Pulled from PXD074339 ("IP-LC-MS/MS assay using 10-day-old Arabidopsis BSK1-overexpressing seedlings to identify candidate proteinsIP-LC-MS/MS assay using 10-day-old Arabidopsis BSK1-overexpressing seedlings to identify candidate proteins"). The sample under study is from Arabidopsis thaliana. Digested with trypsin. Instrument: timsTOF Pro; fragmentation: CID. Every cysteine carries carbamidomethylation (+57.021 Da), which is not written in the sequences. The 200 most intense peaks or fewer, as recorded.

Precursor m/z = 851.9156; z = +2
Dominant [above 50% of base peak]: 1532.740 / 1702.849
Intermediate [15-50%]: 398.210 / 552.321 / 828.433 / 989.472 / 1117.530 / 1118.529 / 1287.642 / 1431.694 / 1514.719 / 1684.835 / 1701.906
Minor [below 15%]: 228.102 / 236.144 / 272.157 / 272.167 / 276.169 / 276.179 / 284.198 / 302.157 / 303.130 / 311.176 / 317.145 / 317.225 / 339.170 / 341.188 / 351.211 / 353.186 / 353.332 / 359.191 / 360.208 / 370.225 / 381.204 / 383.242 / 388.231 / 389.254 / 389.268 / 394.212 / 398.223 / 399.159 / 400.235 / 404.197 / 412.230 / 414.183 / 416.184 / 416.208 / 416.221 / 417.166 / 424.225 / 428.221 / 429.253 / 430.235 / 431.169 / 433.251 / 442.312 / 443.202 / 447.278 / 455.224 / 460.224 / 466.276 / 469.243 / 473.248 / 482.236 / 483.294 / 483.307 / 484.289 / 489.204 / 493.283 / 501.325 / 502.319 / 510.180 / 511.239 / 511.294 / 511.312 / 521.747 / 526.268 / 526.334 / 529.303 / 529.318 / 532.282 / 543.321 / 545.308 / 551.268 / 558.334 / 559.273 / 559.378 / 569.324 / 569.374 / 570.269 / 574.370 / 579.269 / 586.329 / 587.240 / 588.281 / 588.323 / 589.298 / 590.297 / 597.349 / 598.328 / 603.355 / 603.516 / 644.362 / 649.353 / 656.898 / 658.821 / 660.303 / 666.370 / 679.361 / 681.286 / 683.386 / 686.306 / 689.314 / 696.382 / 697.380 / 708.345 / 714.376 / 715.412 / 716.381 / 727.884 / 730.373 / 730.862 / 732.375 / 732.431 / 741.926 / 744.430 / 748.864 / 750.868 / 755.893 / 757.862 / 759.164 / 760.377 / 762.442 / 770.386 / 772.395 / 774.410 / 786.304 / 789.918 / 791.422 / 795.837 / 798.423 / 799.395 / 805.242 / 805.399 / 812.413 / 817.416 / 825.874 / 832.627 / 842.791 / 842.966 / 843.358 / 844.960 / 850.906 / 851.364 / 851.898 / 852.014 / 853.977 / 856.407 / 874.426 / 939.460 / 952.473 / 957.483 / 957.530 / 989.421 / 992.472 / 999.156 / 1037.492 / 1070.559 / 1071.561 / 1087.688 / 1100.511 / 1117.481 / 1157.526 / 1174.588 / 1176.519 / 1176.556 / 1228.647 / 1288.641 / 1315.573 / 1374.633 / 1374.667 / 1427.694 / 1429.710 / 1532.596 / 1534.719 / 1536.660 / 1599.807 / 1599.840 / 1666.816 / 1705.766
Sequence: AVTGSLGQCYNYLTR
Conf.: 0.99
PTMs: only the fixed ones
Elemental formula: C73H115N21O24S
Matched intensity: 42%
Source protein: Non-specific lipid-transfer protein 5 (LTP5, Q9XFS7)
Protein positions: 31-45
Taxon: Arabidopsis thaliana
Order taken from the database: A1-V2, T14-R15
What each peak is: 272.157: b3; 276.169: y2; 311.176: b4-H2O; 389.254: y3; 398.210: b5-H2O; 416.208: b5; 511.294: b6-H2O; 529.303: b6; 552.321: y4; 559.273: y8++; 579.269: y9-NH3++; 586.329: b7; 666.370: y5; 696.382: b8-H2O; 697.380: b8-H2O isotope; 714.376: b8; 757.862: y13-H2O++; 812.413: y6-NH3; 856.407: b9-H2O; 874.426: b9; 989.472: y7; 1037.492: b10; 1100.511: y8-NH3; 1117.530: y8; 1118.529: y8 isotope; 1157.526: y9-NH3; 1287.642: y10; 1288.641: y10 isotope; 1374.633: y11; 1427.694: b13; 1431.694: y12; 1514.719: y13-H2O; 1532.740: y13; 1702.849: p